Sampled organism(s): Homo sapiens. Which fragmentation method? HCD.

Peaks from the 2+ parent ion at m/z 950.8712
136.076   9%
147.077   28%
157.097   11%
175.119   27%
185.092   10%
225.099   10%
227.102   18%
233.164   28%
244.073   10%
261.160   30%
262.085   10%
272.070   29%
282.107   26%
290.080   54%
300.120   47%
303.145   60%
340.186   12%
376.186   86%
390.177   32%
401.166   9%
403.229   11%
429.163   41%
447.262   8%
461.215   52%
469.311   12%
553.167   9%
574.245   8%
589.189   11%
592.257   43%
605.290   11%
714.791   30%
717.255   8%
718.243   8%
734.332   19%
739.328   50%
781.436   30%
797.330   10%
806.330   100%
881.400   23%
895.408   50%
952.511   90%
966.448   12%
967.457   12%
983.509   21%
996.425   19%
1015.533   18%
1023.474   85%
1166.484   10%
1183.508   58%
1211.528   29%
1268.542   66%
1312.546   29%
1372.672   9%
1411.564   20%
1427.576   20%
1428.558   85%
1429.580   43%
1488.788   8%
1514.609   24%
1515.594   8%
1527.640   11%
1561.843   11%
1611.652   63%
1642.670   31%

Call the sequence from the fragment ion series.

Converting the precursor at m/z 950.8712 (2+) to neutral mass gives 1899.728 Da.

From the C-terminus, the y series, with water plus one proton (19.018) as its origin:
y2 303.145: +284.127 = tentatively F + H, order unknown
y3 390.177: +87.032 = S
y4 461.215: +71.038 = A
y5 592.257: +131.042 = M
y6 739.328: +147.071 = F
y8 895.408: +156.080 = tentatively G + V, order unknown
y9 966.448: +71.040 = A
y10 1023.474: +57.026 = G
y11 1183.508: +160.034 = C(+57.02)
y12 1312.546: +129.038 = E
y13 1427.576: +115.030 = D
y14 1514.609: +87.033 = S
y15 1611.652: +97.043 = P
From the final y ion to the full peptide (MH+): 289.08 = tentatively C(+57.02) + E, order unknown

Beginning at a proton (1.007), read the b ions from the N-terminus:
b2 290.080: +289.073 = tentatively C(+57.02) + E, order unknown
b? 589.189: +299.109 = an unresolved gap
b? 718.243: +129.054 = E

Partial sequence: [gap 289.073]PSDEC[Carbamidomethyl]GA[gap 156.080]FMAS[gap 284.127].

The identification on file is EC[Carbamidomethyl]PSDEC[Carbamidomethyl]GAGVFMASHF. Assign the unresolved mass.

EC[Carbamidomethyl] accounts for the 289.073 gap (calc. 289.073).
GV accounts for the 156.080 gap (calc. 156.090).
HF accounts for the 284.127 gap (calc. 284.127).
The peptide's calculated mass is 1899.723 Da.

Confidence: near certain
Fragment annotation: 303.145 -> y2+; 390.177 -> y3+; 461.215 -> y4+; 592.257 -> y5+; 739.328 -> y6+; 895.408 -> y8+; 966.448 -> y9+; 1023.474 -> y10+; 1183.508 -> y11+; 1312.546 -> y12+; 1427.576 -> y13+; 1514.609 -> y14+; 1611.652 -> y15+; 806.330 -> y15++; 290.080 -> b2+; 589.189 -> b5+; 718.243 -> b6+; 574.245 -> y5-H2O+; 797.330 -> y15-H2O++; 272.070 -> b2-H2O+; 262.085 -> a2+; 157.097 -> internal GV; 185.092 -> internal PS; 225.099 -> internal SH; 282.107 -> internal PSD-H2O; 300.120 -> internal PSD; 429.163 -> internal PSDE; 967.457 -> y9+ isotope